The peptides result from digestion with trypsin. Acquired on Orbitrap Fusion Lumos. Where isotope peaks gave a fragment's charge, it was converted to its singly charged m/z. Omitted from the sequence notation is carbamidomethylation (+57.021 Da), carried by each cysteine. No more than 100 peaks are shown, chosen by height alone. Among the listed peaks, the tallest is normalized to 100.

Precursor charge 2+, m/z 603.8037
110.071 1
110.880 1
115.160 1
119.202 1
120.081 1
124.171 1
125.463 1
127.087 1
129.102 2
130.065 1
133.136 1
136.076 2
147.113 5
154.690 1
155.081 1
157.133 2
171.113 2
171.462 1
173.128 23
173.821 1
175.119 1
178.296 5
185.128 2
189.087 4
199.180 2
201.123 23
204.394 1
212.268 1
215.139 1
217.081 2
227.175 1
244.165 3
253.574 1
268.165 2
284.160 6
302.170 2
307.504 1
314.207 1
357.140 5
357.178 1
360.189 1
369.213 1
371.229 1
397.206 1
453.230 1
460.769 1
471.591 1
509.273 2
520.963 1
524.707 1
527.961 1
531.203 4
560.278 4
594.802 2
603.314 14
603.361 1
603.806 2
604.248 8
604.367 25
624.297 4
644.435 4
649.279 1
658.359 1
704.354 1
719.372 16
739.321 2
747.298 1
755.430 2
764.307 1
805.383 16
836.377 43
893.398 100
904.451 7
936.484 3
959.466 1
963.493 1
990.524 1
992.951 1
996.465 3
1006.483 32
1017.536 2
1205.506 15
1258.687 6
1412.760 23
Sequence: SLIGPDGEQYK [high]
Molecular formula: C53H83N13O19; Intensity explained: 53%; Measured neutral mass: 1205.593 Da
Ions assigned:
ion	m/z
internal GP-CO	127.087
y1-H2O	129.102
Imm-Y	136.076
y1	147.113
internal GP	155.081
internal IG	171.113
a2	173.128
internal LI-CO	199.180
b2	201.123
internal LI	227.175
internal IGP	268.165
b3	314.207
b4	371.229
precursor-H2O++	594.802
precursor++	603.806
y5	624.297
y6	739.321
y7	836.377
y8	893.398
y9	1006.483